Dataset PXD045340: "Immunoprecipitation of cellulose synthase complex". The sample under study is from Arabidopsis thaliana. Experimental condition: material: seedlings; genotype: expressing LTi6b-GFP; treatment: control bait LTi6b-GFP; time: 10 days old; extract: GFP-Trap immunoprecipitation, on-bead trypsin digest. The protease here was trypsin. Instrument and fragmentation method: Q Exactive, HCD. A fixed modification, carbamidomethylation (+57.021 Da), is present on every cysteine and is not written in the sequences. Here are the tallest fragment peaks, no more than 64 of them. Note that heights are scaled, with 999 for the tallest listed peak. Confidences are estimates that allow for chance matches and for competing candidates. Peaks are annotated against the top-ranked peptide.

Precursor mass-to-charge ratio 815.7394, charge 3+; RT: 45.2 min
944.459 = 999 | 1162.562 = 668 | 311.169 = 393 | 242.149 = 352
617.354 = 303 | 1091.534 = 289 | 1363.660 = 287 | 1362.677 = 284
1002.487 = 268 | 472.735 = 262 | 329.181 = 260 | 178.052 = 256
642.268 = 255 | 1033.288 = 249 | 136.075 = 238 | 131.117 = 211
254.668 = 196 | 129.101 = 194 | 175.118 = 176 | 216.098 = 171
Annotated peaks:
y1 +R	175.118
y5	617.354
y8 +PDD	944.459
y8^2	472.735
y9 +F	1091.534
y10 +A	1162.562
y12 +SI	1362.677
y18^2	1002.487
b2 +LQ	242.149
b3 +S	329.181
b3-H2O	311.169
internal-QS	216.098
internal-PDSDNI	642.268
Best candidate: LQSLPDSDNISIAFPDDGAWKR
Probability correct: 90%
Mods: none; Intensity explained: 74%; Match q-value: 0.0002; Precursor neutral mass: 2444.196 Da; Residues the ladder does not order: L1-Q2, P5-I10, S11-I12, P15-D17, G18-K21